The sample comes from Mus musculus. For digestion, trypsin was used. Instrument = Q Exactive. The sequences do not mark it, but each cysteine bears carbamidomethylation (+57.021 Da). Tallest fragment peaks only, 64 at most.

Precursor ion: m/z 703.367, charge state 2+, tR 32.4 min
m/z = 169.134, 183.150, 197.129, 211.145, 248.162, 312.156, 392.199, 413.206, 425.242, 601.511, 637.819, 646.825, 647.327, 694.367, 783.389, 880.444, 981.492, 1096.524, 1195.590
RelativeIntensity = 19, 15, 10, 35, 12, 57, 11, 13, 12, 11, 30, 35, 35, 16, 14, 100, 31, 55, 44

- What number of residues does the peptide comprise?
  Residues: 12.

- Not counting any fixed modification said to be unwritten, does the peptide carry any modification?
  No, none.

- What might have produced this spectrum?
  LPVDTPHFNHTK (very strong, 99%)

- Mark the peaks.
  y2 (248.162) | y6 (783.389) | y6(2+) (392.199) | y7 (880.444) | y8 (981.492) | y9 (1096.524) | y10 (1195.590) | y11(2+) (646.825) | b2 (211.145) | b4 (425.242) | y11-H2O(2+) (637.819) | a2 (183.150) | precursor-H2O(2+) (694.367) | PV-CO internal (169.134) | PV internal (197.129) | PVD internal (312.156) | PVDT internal (413.206) | y11(2+) isotope (647.327)

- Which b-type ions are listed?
  b2 and b4.

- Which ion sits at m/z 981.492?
  m/z 981.492 is due to y8, that is, the last 8 residues (TPHFNHTK), charge 1+.

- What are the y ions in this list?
  y2, y6, y7, y8, y9, y10 and y11.